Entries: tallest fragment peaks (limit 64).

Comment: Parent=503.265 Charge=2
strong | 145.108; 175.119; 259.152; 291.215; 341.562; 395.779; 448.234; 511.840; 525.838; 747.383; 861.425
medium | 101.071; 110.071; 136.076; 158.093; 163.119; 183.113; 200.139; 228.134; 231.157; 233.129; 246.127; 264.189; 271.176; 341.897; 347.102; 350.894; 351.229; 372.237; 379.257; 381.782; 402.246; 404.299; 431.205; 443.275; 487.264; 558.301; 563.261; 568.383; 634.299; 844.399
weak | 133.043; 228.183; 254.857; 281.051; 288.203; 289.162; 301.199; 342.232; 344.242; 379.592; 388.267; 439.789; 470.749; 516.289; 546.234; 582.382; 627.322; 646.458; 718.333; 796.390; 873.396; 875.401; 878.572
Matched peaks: {"y1 +R": 175.119, "y2 +L": 288.203, "y3 +C[+57.0215]": 448.234, "y4 +D": 563.261, "y5 +A": 634.299, "y6 +L": 747.383, "b1 +[+144.1021]-N": 259.152, "b2 +L": 372.237, "b3 +A": 443.275, "b4 +D": 558.301, "b5 +C[+57.0215]": 718.333, "y1-17": 158.093, "y2-17": 271.176, "y3-17": 431.205, "y4-17": 546.234, "a1": 231.157, "a2": 344.242, "internal ADC[+57.0215]": 347.102, "imm(C(cam))": 133.043, "cleaved tag": 145.108}
Ranked matches:
- [+144.1021]-NLADC[+57.0215]LR	almost certain, 99%
Chemical formula: C38[13C]3H72N13[15N]O13S
Intensity explained: 36%
Protein match: Proteasome subunit beta type-2 (Psmb2, Q9R1P3)
Location: 87-93
Observed mass: 1004.515 Da

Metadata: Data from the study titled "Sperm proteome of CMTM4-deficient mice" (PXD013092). The sample analysed here came from Mus musculus. Recorded for this sample: material: sperm; itraq mix: Cmtm4 knockout and wild type. Protein cleavage by trypsin. Spectra from Q Exactive.